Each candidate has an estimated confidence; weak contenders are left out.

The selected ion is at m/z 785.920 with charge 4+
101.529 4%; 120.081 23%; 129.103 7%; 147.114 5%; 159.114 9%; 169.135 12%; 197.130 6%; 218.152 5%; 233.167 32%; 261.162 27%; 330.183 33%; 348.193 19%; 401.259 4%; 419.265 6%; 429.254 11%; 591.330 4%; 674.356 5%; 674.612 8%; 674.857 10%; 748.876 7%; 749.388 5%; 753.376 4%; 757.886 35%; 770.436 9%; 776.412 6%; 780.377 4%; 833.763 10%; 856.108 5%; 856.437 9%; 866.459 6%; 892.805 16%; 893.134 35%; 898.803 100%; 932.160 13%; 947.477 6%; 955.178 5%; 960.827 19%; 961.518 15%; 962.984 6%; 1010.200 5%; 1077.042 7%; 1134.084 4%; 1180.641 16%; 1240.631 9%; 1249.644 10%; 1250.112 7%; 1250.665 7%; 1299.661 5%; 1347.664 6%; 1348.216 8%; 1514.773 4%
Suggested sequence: IFSVPVGDAVTGRVIDPLGNPIDGLGPVEAK, carrying a calcium ion in place of two protons (+37.947 Da) at an undetermined site - 40%
Peak annotations: 147.114 y1; 218.152 y2; 770.436 y8; 1514.773 y15; 757.886 y15++; 1249.644 y25++; 866.459 y26+++; 898.803 y27+++; 960.827 y29+++; 261.162 b2; 348.193 b3; 1299.661 b26++; 1348.216 b27++; 129.103 y1-H2O; 748.876 y15-H2O++; 1240.631 y25-H2O++; 330.183 b3-H2O; 429.254 b4-H2O; 233.167 a2; 169.135 int VP-CO; 197.130 int VP; 120.081 F immonium

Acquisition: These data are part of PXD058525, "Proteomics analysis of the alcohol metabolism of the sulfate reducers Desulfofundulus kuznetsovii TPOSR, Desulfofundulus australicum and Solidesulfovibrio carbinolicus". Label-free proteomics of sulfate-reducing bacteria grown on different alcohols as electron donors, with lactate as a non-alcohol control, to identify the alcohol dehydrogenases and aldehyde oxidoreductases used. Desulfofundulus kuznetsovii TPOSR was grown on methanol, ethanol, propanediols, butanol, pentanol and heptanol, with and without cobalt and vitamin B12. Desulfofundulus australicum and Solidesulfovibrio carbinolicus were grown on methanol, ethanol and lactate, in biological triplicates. Sample details: material: cells; genotype: wild type; treatment: electron donor: ethanol; dose: 20 mM; medium: sulfate basal medium with cobalt and vitamin B12; time: mid-exponential phase. Proteins were proteolysed with trypsin. MS2 spectra: HCD, acquired on Orbitrap Exploris 480.